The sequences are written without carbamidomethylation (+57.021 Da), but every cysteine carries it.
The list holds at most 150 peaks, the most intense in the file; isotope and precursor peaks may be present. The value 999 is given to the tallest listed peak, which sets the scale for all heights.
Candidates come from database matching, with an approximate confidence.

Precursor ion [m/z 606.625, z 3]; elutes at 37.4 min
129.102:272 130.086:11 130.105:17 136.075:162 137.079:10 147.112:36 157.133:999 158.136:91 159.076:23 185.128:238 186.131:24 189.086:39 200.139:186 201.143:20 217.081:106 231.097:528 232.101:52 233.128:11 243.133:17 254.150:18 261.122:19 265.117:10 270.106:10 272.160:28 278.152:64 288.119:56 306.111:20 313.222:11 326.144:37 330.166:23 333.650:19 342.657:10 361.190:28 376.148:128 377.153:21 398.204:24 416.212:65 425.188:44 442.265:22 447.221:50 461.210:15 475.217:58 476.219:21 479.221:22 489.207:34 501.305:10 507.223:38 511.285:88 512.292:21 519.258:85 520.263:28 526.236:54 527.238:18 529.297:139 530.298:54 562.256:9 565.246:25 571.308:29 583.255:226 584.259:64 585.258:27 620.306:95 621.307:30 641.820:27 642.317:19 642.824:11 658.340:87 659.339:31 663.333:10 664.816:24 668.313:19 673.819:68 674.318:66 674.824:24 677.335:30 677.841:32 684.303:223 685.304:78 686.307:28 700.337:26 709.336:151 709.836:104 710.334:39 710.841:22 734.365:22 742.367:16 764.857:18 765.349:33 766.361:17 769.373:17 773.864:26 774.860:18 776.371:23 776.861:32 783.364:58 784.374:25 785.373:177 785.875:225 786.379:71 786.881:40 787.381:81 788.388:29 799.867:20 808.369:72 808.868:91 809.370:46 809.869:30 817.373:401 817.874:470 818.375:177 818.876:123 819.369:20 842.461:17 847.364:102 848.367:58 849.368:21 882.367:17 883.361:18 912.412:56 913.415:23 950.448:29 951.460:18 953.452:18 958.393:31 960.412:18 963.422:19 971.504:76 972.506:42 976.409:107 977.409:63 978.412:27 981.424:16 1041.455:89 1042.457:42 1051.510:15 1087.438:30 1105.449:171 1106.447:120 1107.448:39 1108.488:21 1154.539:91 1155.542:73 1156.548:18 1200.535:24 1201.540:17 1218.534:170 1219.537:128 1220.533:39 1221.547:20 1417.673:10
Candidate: AISEAKLEEYTGTM(+15.99)MK
Conf.: 95%
Modified residues: oxidation on M14 | Calculated mass: 1816.8587 Da | Matched intensity: 79% | Observed mass: 1816.853 Da | Order not fixed by the main ion series: A1-I2
Peak labels: 129.102 is y1-H2O | 130.086 is y1-NH3 | 130.105 is y1-H2O M+1 | 136.075 is immonium Y | 137.079 is immonium Y M+1 | 147.112 is y1 | 157.133 is a2 | 158.136 is a2 M+1 | 159.076 is internal TG | 185.128 is b2 | 186.131 is b2 M+1 | 189.086 is internal SE-CO | 200.139 is internal AK | 201.143 is internal AK M+1 | 217.081 is internal SE | 243.133 is internal LE | 254.150 is b3-H2O | 261.122 is y2-NH3 | 265.117 is internal YT | 270.106 is internal SEA-H2O | 272.160 is b3 | 278.152 is y2 | 288.119 is internal SEA | 306.111 is internal GTM(+15.99) | 313.222 is internal AKL | 330.166 is internal ISE | 333.650 is y6-H2O(2+) | 342.657 is y6(2+) | 361.190 is y3-CH4SO | 416.212 is internal SEAK | 425.188 is y3 | 442.265 is internal EAKL | 519.258 is y5-CH4SO | 520.263 is y5-CH4SO M+1 | 526.236 is y4 | 527.238 is y4 M+1 | 565.246 is y5-H2O | 583.255 is y5 | 584.259 is y5 M+1 | 585.258 is y5 M+2 | 620.306 is y6-CH4SO | 621.307 is y6-CH4SO M+1 | 641.820 is y11-CH4SO(2+) | 642.317 is y11-CH4SO(2+) M+1 | 642.824 is y11-CH4SO(2+) M+2 | 664.816 is y11-H2O(2+) | 673.819 is y11(2+) | 674.318 is y11(2+) M+1 | 674.824 is y11(2+) M+2 | 677.335 is y12-CH4SO(2+) | 677.841 is y12-CH4SO(2+) M+1 | 684.303 is y6 | 685.304 is y6 M+1 | 686.307 is y6 M+2 | 700.337 is y12-H2O(2+) | 709.336 is y12(2+) | 709.836 is y12(2+) M+1 | 710.334 is y12(2+) M+2 | 710.841 is y12(2+) M+3 | 764.857 is y13-H2O(2+) | 765.349 is y13-NH3(2+) | 773.864 is y13(2+) | 783.364 is y7-CH4SO | 784.374 is y7-CH4SO M+1 | 785.373 is y14-CH4SO(2+) | 785.875 is y14-CH4SO(2+) M+1 | 786.379 is y14-CH4SO(2+) M+2 | 786.881 is y14-CH4SO(2+) M+3 | 808.369 is y14-H2O(2+) | 808.868 is y14-NH3(2+) | 809.370 is y14-NH3(2+) M+1 | 809.869 is y14-NH3(2+) M+2 | 817.373 is y14(2+) | 817.874 is y14(2+) M+1 | 818.375 is y14(2+) M+2 | 818.876 is y14(2+) M+3 | 842.461 is b8 | 847.364 is y7 | 848.367 is y7 M+1 | 849.368 is y7 M+2 | 912.412 is y8-CH4SO | 913.415 is y8-CH4SO M+1 | 958.393 is y8-H2O | 971.504 is b9 | 972.506 is b9 M+1 | 976.409 is y8 | 977.409 is y8 M+1 | 978.412 is y8 M+2 | 1041.455 is y9-CH4SO | 1042.457 is y9-CH4SO M+1 | 1087.438 is y9-H2O | 1105.449 is y9 | 1106.447 is y9 M+1 | 1107.448 is y9 M+2 | 1154.539 is y10-CH4SO | 1155.542 is y10-CH4SO M+1 | 1156.548 is y10-CH4SO M+2 | 1218.534 is y10 | 1219.537 is y10 M+1 | 1220.533 is y10 M+2 | 1417.673 is y12

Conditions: The biological material was derived from Homo sapiens. Proteins were cut into peptides with trypsin. Fragmentation type: HCD.